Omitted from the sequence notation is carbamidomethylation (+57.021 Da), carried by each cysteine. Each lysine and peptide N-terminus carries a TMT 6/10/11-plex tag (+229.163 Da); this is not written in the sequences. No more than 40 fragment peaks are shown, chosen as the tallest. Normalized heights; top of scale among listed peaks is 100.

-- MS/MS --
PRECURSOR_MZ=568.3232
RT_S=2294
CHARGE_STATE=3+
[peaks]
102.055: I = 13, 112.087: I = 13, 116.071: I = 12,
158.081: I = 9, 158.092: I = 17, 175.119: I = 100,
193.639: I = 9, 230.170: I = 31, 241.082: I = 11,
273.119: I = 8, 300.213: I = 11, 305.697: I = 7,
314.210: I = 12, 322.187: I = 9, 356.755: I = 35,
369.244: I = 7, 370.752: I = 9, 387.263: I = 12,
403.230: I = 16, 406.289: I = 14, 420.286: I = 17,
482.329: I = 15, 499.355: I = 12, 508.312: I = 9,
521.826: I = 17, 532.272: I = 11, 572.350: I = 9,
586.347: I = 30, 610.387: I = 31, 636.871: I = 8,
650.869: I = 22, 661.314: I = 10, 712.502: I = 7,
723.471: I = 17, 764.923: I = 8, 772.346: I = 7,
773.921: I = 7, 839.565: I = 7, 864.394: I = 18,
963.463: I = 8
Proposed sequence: RIQIVTDSASVER - 90%
Chemical formula: C69[13C]4H128N21[15N]O24; Calculated mass: 1701.9576 Da; Mass error: -5.8 ppm; Matched intensity: 57%; Bond coverage: 7 of 12; Protein match: Nuclear receptor subfamily 2 group C member 2 (Nr2c2, P49117); Location: 89-101; Taxon: Mus musculus; Precursor neutral mass: 1701.948 Da; Cleavage: one end was not made by the enzyme
Annotation: 102.055 (immonium E), 112.087 (immonium R-NH3), 158.092 (y1-NH3), 175.119 (y1), 193.639 (b1 2+), 230.170 (tag ion), 305.697 (b3-NH3 2+), 314.210 (b3 2+), 370.752 (b4 2+), 403.230 (y3), 420.286 (b5 2+), 482.329 (b2-NH3), 499.355 (b2), 610.387 (b3-NH3), 650.869 (b10 2+), 723.471 (b4-NH3), 764.923 (b12 2+), 839.565 (b5)

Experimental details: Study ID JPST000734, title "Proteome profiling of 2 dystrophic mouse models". The sample was prepared from Mus musculus. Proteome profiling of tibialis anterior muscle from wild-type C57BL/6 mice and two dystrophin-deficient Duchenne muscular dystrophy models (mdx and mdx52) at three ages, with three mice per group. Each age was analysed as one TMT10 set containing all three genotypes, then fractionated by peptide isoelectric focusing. Sample details: strain: C57BL/6 background; material: tibialis anterior muscle; health: mixed: healthy and Duchenne muscular dystrophy models; multiplexed genotypes: wild type, mdx, mdx52 (3 mice each); fraction: IEF fraction 52. Peptides were produced with trypsin as the protease. Instrument: Q Exactive, HCD.